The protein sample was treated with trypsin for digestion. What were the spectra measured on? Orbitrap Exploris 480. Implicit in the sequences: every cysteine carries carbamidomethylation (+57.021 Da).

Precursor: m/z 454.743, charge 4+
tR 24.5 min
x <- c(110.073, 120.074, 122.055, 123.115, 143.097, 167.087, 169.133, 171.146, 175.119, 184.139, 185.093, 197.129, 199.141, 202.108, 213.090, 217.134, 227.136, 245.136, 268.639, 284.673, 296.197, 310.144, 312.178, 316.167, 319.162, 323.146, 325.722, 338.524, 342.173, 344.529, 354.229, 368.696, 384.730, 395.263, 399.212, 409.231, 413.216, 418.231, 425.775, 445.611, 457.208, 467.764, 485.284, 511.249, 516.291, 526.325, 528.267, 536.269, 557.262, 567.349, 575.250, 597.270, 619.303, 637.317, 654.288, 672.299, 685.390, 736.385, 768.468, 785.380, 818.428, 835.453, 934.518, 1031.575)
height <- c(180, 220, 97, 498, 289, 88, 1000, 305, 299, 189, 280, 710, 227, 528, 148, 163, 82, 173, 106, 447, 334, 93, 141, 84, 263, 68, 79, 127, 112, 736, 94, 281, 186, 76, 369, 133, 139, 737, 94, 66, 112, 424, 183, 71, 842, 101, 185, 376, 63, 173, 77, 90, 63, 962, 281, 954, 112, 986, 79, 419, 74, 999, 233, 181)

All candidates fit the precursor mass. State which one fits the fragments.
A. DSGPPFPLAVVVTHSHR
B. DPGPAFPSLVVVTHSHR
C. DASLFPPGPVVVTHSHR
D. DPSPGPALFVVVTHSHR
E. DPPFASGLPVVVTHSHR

Answer: E
Matched b and y ions per candidate: 13 for A, 15 for B, 17 for C, 14 for D and 20 for E.

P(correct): 98%
Identified fragments: y1 at 175.119, y2 at 312.178, y3 at 399.212, y4 at 536.269, y4^2+ at 268.639, y5 at 637.317, y5^2+ at 319.162, y6 at 736.385, y6^2+ at 368.696, y7 at 835.453, y7^2+ at 418.231, y8 at 934.518, y8^2+ at 467.764, y9 at 1031.575, y9^2+ at 516.291, y9^3+ at 344.529, b2 at 213.090, b4 at 457.208, b7 at 672.299, b8 at 785.380, y5-H2O at 619.303, y7-NH3 at 818.428, b6-H2O at 597.270, b7-H2O at 654.288, a2 at 185.093, int PV-CO at 169.133, int PV at 197.129, int PVV at 296.197, int PFA at 316.167, int PVVV at 395.263, int PPFA at 413.216, immonium H at 110.073